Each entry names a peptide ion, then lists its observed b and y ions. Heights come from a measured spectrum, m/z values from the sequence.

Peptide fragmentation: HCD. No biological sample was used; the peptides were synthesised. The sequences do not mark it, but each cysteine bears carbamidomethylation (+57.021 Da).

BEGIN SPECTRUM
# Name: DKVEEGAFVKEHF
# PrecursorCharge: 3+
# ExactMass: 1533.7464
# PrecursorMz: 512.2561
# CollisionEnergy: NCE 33
peak_mz  Relative %  label
166.086  100  y1
244.129  77  b2
280.645  7  y4 2+
301.145  5  b5 2+
303.145  80  y2
329.656  4  b6 2+
330.179  28  y5 2+
343.198  45  b3
365.174  2  b7 2+
403.713  39  y6 2+
432.188  29  y3
439.232  11  y7 2+
467.743  32  y8 2+
472.240  10  b4
532.264  30  y9 2+
560.283  68  y4
596.785  45  y10 2+
601.283  6  b5
616.812  2  b11 2+
646.320  56  y11 2+
658.304  15  b6
659.351  45  y5
685.341  9  b12 2+
710.367  1  y12 2+
729.341  21  b7
806.420  27  y6
876.410  9  b8
877.457  7  y7
934.478  17  y8
1063.521  11  y9
END SPECTRUM

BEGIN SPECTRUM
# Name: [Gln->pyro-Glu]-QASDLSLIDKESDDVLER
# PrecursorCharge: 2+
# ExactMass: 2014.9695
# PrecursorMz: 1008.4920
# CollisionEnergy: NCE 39
peak_mz  Relative %  label
175.119  38  y1
183.076  12  b2
270.108  14  b3
304.162  7  y2
385.135  100  b4
417.246  11  y3
498.219  19  b5
516.314  54  y4
545.772  4  y9 2+
585.251  22  b6
603.286  3  y10 2+
631.341  38  y5
716.370  2  y12 2+
746.368  6  y6
759.886  1  y13 2+
833.400  31  y7
962.443  28  y8
1090.537  42  y9
1205.564  45  y10
1318.649  26  y11
1431.733  10  y12
1500.670  1  b14
1518.765  13  y13
END SPECTRUM

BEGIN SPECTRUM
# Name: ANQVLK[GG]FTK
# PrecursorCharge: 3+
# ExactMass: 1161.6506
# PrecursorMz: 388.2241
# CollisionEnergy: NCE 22
peak_mz  Relative %  label
147.113  33  y1
186.087  51  b2
248.160  36  y2
314.146  44  b3
319.187  54  y4 2+
375.729  97  y5 2+
395.229  100  y3
413.214  40  b4
425.263  30  y6 2+
489.293  26  y7 2+
526.298  19  b5
546.314  51  y8 2+
637.367  70  y4
750.451  33  y5
END SPECTRUM

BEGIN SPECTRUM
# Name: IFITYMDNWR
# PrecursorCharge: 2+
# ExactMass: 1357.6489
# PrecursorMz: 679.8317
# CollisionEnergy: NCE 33
peak_mz  Relative %  label
175.119  7  y1
261.160  72  b2
361.198  4  y2
374.244  5  b3
475.241  20  y3
590.268  12  y4
721.309  31  y5
884.372  52  y6
985.420  100  y7
1098.504  74  y8
1245.572  15  y9
END SPECTRUM